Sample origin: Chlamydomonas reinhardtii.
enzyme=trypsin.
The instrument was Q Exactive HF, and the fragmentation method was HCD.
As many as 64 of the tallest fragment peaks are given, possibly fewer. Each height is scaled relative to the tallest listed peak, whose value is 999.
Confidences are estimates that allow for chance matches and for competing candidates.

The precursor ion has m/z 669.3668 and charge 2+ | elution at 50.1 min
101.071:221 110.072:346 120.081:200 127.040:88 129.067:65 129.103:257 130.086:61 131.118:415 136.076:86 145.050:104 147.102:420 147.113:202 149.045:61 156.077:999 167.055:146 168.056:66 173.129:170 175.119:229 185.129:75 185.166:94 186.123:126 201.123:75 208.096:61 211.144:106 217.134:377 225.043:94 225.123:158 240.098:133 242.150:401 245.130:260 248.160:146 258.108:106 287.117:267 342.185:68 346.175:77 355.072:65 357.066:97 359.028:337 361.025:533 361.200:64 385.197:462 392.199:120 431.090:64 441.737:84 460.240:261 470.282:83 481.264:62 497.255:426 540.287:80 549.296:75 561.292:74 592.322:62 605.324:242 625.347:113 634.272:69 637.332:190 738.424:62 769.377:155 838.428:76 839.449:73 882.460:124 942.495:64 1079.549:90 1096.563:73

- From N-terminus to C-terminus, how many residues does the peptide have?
  It contains 11 residues.

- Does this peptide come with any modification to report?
  No reportable modification.

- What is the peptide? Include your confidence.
  * LQQETLKPLMH, confident, 99%

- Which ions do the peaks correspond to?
  - immonium Q, 101.071
- immonium H, 110.072
- y1, 156.077
- b2-NH3, 225.123
- b2, 242.150
- y2, 287.117
- int. PLM, 342.185
- int. KPLM, 470.282
- y4, 497.255
- y5, 625.347
- y9-NH3, 1079.549

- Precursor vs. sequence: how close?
  Against the calculated m/z of 669.3659, the error is +1.3 ppm.

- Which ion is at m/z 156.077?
  That peak, m/z 156.077, is y1: the last residue (H), charge 1+.